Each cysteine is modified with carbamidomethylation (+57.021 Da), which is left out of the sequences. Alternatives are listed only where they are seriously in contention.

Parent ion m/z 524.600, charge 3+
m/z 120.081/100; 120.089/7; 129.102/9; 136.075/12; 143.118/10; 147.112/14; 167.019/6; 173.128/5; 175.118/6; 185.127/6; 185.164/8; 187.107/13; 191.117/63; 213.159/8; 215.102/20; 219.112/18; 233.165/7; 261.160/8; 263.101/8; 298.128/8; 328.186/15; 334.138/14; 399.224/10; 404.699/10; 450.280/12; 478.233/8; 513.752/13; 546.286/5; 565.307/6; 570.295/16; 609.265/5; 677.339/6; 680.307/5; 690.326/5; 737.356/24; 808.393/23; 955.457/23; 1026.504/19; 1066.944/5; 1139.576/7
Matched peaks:
- 147.112: y1 +K
- 450.280: y3 +FR
- 565.307: y4 +D
- 737.356: y6 +GD
- 808.393: y7 +A
- 404.699: y7²⁺
- 955.457: y8 +F
- 478.233: y8²⁺
- 1026.504: y9 +A
- 513.752: y9²⁺
- 1139.576: y10 +L
- 570.295: y10²⁺
- 677.339: y12²⁺ +DV
- 219.112: b2 +AF
- 334.138: b3 +D
- 546.286: b5 +VL
- 129.102: y1-H2O
- 191.117: a2
- 185.127: int. LA
- 185.164: int. VL-CO
- 187.107: int. DV-CO
- 213.159: int. VL
- 215.102: int. DV
- 263.101: int. FD
- 328.186: int. DVL
- 399.224: int. DVLA
- 120.081: imm. F
Ranked matches:
1. AFDVLAFAGDDFRK - 0.99
PTMs: none | Chemical formula: C73H106N18O21 | Share of listed intensity explained: 84% | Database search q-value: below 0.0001

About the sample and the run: Sample source (organism): Marchantia polymorpha. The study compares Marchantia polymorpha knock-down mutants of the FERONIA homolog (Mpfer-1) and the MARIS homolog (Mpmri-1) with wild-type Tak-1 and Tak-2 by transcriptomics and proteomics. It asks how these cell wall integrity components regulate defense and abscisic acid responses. Digest: trypsin. Acquired on Q Exactive Plus with HCD.